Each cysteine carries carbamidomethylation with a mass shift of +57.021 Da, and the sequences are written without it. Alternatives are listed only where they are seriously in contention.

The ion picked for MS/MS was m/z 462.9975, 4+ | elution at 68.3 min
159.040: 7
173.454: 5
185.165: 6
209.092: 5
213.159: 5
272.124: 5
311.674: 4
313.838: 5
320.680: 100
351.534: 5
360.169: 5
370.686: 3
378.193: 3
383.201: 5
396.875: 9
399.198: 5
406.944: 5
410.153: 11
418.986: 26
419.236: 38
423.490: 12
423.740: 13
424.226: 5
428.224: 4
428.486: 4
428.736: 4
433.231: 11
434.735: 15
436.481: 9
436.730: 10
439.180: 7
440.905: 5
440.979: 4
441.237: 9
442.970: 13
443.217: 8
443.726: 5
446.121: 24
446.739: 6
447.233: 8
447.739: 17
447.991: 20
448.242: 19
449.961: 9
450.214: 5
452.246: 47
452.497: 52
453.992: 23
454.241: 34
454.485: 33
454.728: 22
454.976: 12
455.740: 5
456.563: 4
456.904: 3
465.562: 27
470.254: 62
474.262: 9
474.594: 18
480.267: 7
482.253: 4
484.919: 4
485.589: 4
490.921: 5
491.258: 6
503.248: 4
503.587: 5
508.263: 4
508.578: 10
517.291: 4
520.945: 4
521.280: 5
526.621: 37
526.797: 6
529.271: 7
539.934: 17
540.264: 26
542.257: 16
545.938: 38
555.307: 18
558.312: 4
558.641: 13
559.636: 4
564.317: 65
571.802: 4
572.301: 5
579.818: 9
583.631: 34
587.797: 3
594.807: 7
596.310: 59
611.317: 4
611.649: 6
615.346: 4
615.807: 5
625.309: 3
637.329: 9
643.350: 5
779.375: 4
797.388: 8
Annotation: 320.68: y5^2, 378.19: y6^2, 434.74: y7^2, 470.25: y8^2, 313.84: y8^3, 526.80: y9^2, 351.53: y9^3, 555.31: y10^2, 440.91: y12^3, 526.62: y14^3, 564.32: y15^3, 423.49: y15^4, 159.04: b1, 272.12: b2, 428.22: b3, 529.27: b4, 370.69: b6^2, 797.39: b7, 399.20: b7^2, 455.74: b8^2, 491.26: b9^2, 311.67: y5-H2O^2, 779.38: b7-H2O, 446.74: b8-H2O^2, 482.25: b9-H2O^2, 596.31: b11-H2O^2, 423.74: y15^4 isotope
Match: [+43.0058]-DIRTPNGLAIDHRAEK
Estimated probability: 75%
Measured neutral mass: 1847.961 Da

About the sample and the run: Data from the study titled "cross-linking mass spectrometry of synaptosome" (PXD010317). Source organism: Mus musculus. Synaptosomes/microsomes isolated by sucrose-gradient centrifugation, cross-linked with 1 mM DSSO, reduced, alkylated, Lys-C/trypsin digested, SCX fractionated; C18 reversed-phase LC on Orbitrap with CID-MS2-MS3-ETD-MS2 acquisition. Recorded for this sample: run type: fraction series; strain: C57BL/6; material: hippocampus; extract: synaptosome fraction; treatment: DSSO cross-linking; fraction: SCX fraction 19. Peptides were produced with trypsin as the protease. MS/MS on LTQ Orbitrap Elite, fragmentation by CID.